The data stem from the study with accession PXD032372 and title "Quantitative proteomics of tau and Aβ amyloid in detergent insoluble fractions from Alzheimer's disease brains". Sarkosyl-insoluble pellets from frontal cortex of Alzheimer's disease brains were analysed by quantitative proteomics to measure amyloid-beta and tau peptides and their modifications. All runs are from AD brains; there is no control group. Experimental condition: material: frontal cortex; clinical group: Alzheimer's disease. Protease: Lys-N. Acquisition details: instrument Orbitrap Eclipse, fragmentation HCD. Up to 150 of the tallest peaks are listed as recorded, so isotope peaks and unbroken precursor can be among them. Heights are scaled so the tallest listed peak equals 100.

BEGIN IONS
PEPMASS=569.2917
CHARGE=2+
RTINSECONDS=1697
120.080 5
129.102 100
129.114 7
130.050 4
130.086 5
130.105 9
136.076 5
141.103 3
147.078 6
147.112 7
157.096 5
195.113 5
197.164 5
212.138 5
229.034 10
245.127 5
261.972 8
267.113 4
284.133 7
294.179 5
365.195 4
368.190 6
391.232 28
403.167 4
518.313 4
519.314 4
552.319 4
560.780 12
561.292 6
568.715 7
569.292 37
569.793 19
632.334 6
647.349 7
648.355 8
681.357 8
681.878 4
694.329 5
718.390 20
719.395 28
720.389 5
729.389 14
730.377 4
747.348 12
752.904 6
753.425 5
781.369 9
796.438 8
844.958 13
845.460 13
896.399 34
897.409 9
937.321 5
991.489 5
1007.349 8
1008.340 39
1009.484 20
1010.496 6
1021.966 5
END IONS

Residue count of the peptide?
The peptide has 10 residues.

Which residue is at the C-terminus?
Lysine, written K.

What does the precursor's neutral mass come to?
First m/z − 1.00728, then × 2: 1136.569 Da.

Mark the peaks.
y1-H2O = 129.10, precursor^2+ = 569.29, y8 = 896.40, y3 = 391.23, y9 = 1009.48, precursor^2+ M+1 = 569.79, precursor-NH3^2+ = 560.78, b7 = 747.35, y8 M+1 = 897.41, y7 = 781.37, y1 = 147.11, y9 M+1 = 1010.50, y2 = 294.18, imm(F) = 120.08, y1-NH3 = 130.09, y6 = 694.33

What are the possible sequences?
KLDSSSEPFK
Confidence in the match: near certain